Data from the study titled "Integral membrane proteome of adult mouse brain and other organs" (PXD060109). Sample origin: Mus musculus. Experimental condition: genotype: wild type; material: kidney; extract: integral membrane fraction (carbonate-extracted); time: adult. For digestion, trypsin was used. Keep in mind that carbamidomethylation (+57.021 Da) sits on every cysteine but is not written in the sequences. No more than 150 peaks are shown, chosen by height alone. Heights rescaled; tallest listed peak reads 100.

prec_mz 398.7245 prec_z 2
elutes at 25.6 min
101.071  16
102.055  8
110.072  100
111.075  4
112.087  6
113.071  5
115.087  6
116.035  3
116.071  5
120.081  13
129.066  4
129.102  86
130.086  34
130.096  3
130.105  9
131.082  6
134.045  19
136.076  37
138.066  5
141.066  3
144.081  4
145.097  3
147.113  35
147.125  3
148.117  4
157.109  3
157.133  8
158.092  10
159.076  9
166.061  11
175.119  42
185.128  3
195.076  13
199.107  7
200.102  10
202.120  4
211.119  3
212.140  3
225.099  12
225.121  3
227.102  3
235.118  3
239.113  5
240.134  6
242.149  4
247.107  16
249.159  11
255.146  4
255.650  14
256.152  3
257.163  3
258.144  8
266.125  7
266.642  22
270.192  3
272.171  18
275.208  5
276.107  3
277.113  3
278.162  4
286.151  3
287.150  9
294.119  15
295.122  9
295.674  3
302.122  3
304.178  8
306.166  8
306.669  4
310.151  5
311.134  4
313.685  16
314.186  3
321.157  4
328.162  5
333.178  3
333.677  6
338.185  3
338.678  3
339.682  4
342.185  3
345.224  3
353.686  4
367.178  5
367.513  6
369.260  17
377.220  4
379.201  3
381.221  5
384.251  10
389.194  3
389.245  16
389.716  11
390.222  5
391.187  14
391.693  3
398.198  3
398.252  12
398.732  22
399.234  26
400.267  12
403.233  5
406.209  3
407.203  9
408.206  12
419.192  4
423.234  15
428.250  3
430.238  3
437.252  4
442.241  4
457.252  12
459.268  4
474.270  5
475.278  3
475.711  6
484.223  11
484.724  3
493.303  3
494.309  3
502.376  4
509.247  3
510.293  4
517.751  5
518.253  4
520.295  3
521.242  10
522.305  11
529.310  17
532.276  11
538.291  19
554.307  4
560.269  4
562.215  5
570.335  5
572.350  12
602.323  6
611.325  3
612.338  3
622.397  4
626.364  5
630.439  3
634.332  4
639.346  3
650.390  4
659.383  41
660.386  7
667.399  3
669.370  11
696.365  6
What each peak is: y1 +R at 175.119, y3 +GI at 345.224, y4 +N at 459.268, y5 +L at 572.350, y6 +S at 659.383, b2 +HS at 225.099, b3 +L at 338.185, b5 +NG at 509.247, y1-H2O at 157.109, y1-NH3 at 158.092, y2-H2O at 270.192, y4-NH3 at 442.241, parent-H2O(2+) at 389.716, imm. H at 110.072, imm. R-NH3 at 112.087, imm. H iso1 at 111.075, parent-H2O(2+) iso1 at 390.222, y6 iso1 at 660.386
Top hit: HSLNGIR (confidence 0.65)